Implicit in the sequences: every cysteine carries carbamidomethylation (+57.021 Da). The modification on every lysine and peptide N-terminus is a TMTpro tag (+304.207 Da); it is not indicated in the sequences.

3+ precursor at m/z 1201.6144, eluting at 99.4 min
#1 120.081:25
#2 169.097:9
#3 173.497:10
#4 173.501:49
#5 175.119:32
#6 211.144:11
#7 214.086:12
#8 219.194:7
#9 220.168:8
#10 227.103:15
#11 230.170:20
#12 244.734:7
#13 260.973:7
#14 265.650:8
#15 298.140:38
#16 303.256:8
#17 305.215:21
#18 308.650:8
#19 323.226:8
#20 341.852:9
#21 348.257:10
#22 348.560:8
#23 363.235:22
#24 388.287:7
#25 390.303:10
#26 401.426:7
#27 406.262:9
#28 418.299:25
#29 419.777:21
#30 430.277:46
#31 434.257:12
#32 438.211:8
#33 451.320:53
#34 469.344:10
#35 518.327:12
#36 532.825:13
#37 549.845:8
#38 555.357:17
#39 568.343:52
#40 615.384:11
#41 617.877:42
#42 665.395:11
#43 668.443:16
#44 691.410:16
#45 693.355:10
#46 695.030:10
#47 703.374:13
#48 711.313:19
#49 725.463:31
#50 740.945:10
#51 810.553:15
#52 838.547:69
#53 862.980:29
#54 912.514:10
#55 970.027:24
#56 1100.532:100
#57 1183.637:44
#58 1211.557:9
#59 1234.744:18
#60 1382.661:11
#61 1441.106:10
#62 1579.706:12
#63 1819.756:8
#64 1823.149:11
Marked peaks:
175.119 → y1
430.277 → y4
703.374 → y7
1100.532 → y11
418.299 → b1
555.357 → b2
668.443 → b3
725.463 → b4
363.235 → b4++
838.547 → b5
419.777 → b5++
532.825 → b7++
568.343 → b8++
1234.744 → b9
617.877 → b9++
691.410 → b10++
740.945 → b11++
862.980 → b13++
912.514 → b14++
970.027 → b15++
1211.557 → y12-NH3
1382.661 → y14-CH4SO
390.303 → a1
810.553 → a5
211.144 → internal IP
227.103 → internal PE
298.140 → internal PEA
120.081 → immonium F
305.215 → cleaved tag
Plausible peptides:
#1 LHLGIPEAVFVEDVDAFM[Oxidation]AQPGNESADAALR: strong, 90%
Modifications: oxidation on M18 | Calculated mass: 3601.8047 Da | Cleavages seen: 17 of 30 | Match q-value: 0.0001 | Neutral mass: 3601.821 Da | Order not shown by the fragments: P6-E7, E12-D13, A16-Q20, P21-E24, S25-D27, A28-L30

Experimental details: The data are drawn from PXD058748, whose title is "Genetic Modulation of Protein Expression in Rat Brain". Source organism: Rattus norvegicus. Sample details: material: whole brain. Protein cleavage by trypsin. Instrument used: Orbitrap Fusion. Fragmentation used: HCD.